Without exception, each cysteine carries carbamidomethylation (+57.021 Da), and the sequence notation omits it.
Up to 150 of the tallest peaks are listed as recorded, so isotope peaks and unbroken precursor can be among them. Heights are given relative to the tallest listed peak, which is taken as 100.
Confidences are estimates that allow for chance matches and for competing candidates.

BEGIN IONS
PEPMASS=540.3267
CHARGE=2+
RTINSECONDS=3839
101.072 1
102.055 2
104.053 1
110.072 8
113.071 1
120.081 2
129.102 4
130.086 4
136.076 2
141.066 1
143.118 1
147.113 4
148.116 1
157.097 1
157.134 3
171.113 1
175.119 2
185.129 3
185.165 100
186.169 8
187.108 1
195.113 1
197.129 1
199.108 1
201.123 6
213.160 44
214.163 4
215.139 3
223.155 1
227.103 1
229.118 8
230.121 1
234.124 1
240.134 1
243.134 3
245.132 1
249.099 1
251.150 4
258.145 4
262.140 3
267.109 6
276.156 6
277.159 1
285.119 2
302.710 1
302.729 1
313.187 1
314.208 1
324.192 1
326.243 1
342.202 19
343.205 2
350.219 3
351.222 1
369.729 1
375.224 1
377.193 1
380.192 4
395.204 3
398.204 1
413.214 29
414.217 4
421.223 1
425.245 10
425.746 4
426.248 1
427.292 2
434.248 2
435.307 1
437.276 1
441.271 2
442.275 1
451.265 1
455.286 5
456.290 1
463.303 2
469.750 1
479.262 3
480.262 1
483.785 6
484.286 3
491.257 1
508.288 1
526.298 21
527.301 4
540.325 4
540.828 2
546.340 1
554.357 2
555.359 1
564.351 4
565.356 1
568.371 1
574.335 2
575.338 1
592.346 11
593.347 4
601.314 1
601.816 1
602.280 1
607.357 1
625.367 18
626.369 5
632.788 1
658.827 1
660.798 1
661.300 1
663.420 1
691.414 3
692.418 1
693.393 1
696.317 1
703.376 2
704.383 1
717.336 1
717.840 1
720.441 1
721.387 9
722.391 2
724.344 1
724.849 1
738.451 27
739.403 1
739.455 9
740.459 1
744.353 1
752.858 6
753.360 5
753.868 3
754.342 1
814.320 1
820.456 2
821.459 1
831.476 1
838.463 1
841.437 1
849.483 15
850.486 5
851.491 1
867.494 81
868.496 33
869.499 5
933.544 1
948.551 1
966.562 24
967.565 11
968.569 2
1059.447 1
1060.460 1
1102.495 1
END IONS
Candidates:
- IVQ[Deamidated]LVLHEK	near certain
Chemical formula: C50H86N12O14; Backbone bonds with an ion: 8 of 8; From protein: Transmembrane protease serine 11E (TMPRSS11E, Q9UL52); Location: 137-145; Protein's organism: Homo sapiens; Neutral mass: 1078.639 Da
Ion assignments:
- 147.113: y1
- 276.156: y2
- 413.214: y3
- 526.298: y4
- 625.367: y5
- 313.187: y5^2+
- 738.451: y6
- 369.729: y6^2+
- 867.494: y7
- 434.248: y7^2+
- 966.562: y8
- 483.785: y8^2+
- 213.160: b2
- 342.202: b3
- 455.286: b4
- 554.357: b5
- 933.544: b8
- 129.102: y1-18
- 130.086: y1-17
- 258.145: y2-18
- 395.204: y3-18
- 508.288: y4-18
- 607.357: y5-18
- 720.441: y6-18
- 849.483: y7-18
- 425.245: y7-18^2+
- 948.551: y8-18
- 324.192: b3-18
- 437.276: b4-18
- 185.165: a2
- 314.208: a3
- 427.292: a4
- 540.325: p^2+
- 201.123: internal VQ[Deamidated]-28
- 215.139: internal Q[Deamidated]L-28
- 223.155: internal LH-28
- 229.118: internal VQ[Deamidated]
- 243.134: internal Q[Deamidated]L
- 249.099: internal HE-18
- 251.150: internal LH
- 267.109: internal HE
- 326.243: internal LVL
- 350.219: internal VLH
- 380.192: internal LHE
- 441.271: internal VQ[Deamidated]LV
- 463.303: internal LVLH
- 479.262: internal VLHE
- 102.055: E immonium
- 110.072: H immonium
- 148.116: y1 isotope
- 186.169: a2 isotope
- 214.163: b2 isotope
- 230.121: internal VQ[Deamidated] isotope
- 277.159: y2 isotope
- 343.205: b3 isotope
- 351.222: internal VLH isotope
- 414.217: y3 isotope
- 425.746: y7-18^2+ isotope
- 426.248: y7-18^2+ 2nd isotope
- 442.275: internal VQ[Deamidated]LV isotope
- 456.290: b4 isotope
- 480.262: internal VLHE isotope
- 484.286: y8^2+ isotope
- 527.301: y4 isotope
- 540.828: p^2+ isotope
- 555.359: b5 isotope
- 626.369: y5 isotope
- 739.455: y6 isotope
- 740.459: y6 2nd isotope
- 850.486: y7-18 isotope
- 851.491: y7-18 2nd isotope
- 868.496: y7 isotope
- 869.499: y7 2nd isotope
- 967.565: y8 isotope
- 968.569: y8 2nd isotope

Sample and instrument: Material from Homo sapiens was analysed. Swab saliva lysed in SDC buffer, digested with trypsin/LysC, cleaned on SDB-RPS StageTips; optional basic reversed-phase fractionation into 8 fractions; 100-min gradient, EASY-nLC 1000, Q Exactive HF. Proteolysis: trypsin. For these spectra the fragmentation method was HCD.